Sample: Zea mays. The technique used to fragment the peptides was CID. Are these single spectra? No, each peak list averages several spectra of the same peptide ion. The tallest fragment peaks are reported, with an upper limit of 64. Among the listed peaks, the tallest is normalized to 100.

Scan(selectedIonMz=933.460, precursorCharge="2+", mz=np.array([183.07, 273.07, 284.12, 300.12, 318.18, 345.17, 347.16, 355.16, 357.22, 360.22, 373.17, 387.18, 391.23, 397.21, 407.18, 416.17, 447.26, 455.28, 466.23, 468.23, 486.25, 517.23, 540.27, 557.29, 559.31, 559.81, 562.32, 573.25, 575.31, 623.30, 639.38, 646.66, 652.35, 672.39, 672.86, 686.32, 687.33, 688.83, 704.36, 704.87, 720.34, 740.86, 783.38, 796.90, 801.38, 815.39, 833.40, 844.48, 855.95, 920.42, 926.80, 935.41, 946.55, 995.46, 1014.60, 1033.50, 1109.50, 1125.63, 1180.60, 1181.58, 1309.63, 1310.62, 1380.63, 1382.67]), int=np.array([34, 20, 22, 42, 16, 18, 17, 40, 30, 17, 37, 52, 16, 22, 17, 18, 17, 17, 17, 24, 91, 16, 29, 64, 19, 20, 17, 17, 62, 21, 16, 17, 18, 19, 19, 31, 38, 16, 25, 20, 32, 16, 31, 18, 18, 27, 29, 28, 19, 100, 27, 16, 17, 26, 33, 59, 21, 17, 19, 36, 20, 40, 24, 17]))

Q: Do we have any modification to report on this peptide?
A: Yes, the peptide has deamidation on N10.

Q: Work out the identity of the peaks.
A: {"b3-H2O": 284.12, "a4": 345.17, "b4-H2O": 355.16, "y3": 360.22, "b4": 373.17, "b5": 486.25, "b6": 557.29, "y6": 575.31, "b7": 686.32, "y7-NH3": 687.33, "y7": 704.36, "b8-H2O": 815.39, "b8": 833.40, "y9": 920.42, "y10": 1033.50, "y12": 1309.63, "y13": 1380.63}

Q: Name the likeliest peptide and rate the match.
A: TAEALAEFLN(+0.98)TEGGTNVK (99%)

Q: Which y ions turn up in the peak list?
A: y3, y6, y7, y9, y10, y12 and y13.

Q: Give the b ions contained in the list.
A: b4, b5, b6, b7 and b8.

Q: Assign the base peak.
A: m/z 920.42 is due to y9, that is, the last 9 residues (NTEGGTNVK), charge 1+.

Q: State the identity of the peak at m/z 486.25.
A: Ion b5 is the peak at m/z 486.25: the first 5 residues (TAEAL), charge 1+.